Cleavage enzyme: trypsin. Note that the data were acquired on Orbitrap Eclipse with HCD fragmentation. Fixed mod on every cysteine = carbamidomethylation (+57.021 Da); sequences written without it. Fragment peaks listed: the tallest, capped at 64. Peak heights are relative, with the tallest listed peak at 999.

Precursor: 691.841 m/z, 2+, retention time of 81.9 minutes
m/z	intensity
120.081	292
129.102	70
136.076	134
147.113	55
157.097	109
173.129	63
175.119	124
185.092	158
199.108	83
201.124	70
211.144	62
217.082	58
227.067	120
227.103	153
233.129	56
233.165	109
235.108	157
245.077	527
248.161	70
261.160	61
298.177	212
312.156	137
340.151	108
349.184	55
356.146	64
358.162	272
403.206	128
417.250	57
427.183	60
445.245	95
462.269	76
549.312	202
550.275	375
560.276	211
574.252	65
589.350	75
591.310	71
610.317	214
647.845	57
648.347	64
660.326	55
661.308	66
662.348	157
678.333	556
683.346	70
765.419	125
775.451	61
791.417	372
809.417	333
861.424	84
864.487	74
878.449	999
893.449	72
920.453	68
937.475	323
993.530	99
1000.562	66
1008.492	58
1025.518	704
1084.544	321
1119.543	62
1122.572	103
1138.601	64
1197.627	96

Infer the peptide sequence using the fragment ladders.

The precursor's neutral mass is 1381.667 Da, given m/z 691.841 and charge 2+.

In the y series, reading runs from the C-terminus and begins at water plus a proton (19.018):
y1 175.119: +156.101 = R
y3 403.206: +228.087 = a gap that fits M + P, or N + N (order open)
y4 550.275: +147.069 = F
y5 678.333: +128.058 = Q
y6 791.417: +113.084 = L/I
y7 878.449: +87.032 = S
y8 1025.518: +147.069 = F
y9 1138.601: +113.083 = L/I
MH+ - last y ion: 244.07 = a gap that fits D + E, or M(+15.99) + P (order open)

b series read N-terminus first; origin at a proton (1.007):
b2 245.077: +244.070 = a gap that fits D + E, or M(+15.99) + P (order open)
b3 358.162: +113.085 = L/I

What the steps support is [244.070 Da]LFSLQF[228.087 Da]R; they leave the rest open. L is written for L/I.

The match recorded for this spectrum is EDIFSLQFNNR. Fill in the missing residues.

ED weighs 244.070, for the gap of 244.070.
NN weighs 228.086, for the gap of 228.087.
Its calculated mass is 1381.663 Da, and the precursor gives 1381.667.

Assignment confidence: near certain
Assignments:
878.449	y(7)
1025.518	y(8)
678.333	y(5)
245.077	b(2)
550.275	y(4)
791.417	y(6)
120.081	imm(F)
358.162	b(3)
235.108	internal-FS
403.206	y(3)
175.119	y(1)
227.067	b(2)-H2O
233.165	internal-IF-CO
340.151	b(3)-H2O
861.424	y(7)-NH3
201.124	internal-SL
661.308	y(5)-NH3
574.252	b(5)-H2O
1138.601	y(9)
173.129	internal-SL-CO
261.160	internal-IF
217.082	a(2)
1008.492	y(8)-NH3